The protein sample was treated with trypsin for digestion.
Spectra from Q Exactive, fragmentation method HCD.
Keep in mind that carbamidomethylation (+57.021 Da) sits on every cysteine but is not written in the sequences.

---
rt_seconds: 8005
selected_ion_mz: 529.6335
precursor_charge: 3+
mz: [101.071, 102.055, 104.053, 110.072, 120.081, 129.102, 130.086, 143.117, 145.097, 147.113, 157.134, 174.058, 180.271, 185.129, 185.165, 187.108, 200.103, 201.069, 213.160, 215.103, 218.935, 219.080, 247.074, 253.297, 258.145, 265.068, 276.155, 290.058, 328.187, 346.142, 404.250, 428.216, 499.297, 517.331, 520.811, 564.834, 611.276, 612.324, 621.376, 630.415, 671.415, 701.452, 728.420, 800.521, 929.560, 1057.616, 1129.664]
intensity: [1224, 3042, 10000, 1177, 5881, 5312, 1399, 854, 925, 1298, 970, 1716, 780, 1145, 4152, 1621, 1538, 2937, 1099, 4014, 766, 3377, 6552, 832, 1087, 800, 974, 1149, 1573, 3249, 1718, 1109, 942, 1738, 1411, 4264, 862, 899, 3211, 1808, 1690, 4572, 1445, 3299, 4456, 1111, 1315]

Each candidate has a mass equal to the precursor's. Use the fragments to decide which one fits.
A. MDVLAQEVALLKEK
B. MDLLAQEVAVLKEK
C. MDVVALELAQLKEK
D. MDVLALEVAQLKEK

Option A. Matching the b and y ions to the spectrum gives 14 for A, 6 for B, 8 for C and 10 for D.

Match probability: 99%
Explained peaks: 101.071 imm Q, 102.055 imm E, 104.053 imm M, 129.102 y1-H2O, 130.086 y1-NH3, 147.113 y1, 157.134 int LA-CO, 185.129 int LA, 185.165 int VL-CO, 187.108 int DV-CO, 200.103 int AQ, 213.160 int VL, 215.103 int DV, 219.080 a2, 247.074 b2, 258.145 y2-H2O, 276.155 y2, 328.187 int DVL, 346.142 b3, 404.250 y3, 428.216 int AQEV, 517.331 y4, 564.834 y10++, 621.376 y11++, 630.415 y5, 701.452 y6, 728.420 y13++, 800.521 y7, 929.560 y8, 1057.616 y9